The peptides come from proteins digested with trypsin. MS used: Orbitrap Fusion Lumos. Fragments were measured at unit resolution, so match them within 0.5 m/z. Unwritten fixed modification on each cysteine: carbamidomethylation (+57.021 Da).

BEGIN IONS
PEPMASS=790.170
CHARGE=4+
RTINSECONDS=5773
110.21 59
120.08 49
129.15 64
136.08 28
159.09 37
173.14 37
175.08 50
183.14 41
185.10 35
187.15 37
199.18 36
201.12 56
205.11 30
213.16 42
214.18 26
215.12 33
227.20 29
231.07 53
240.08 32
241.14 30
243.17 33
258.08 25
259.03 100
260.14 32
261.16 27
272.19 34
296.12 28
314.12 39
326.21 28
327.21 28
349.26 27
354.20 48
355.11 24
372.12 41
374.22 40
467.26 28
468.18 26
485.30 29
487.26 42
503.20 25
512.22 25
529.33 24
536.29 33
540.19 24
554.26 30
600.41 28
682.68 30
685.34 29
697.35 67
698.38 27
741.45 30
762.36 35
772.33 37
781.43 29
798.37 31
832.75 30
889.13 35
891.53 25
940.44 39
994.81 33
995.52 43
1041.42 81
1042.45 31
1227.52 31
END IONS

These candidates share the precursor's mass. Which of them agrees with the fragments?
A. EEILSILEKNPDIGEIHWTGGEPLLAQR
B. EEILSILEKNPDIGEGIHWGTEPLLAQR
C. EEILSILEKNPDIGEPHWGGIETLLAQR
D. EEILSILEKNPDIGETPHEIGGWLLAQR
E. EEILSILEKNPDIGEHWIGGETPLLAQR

A (EEILSILEKNPDIGEIHWTGGEPLLAQR). b and y ions that find a matching peak: 22 for A, 18 for B, 17 for C, 18 for D and 19 for E.

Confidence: confident
Fragment matches:
175.08 y1+
374.22 y3+
487.26 y4+
600.41 y5+
697.35 y6+
349.26 y6++
940.44 y9+
1041.42 y10+
1227.52 y11+
536.29 y14+++
889.13 y16++
259.03 b2+
372.12 b3+
485.30 b4+
685.34 b6+
798.37 b7+
467.26 b4-H2O+
554.26 b5-H2O+
231.07 a2+
781.43 b7-NH3+ or y21-H2O+++
110.21 imm(H)
159.09 imm(W)
698.38 y6+ isotope
1042.45 y10+ isotope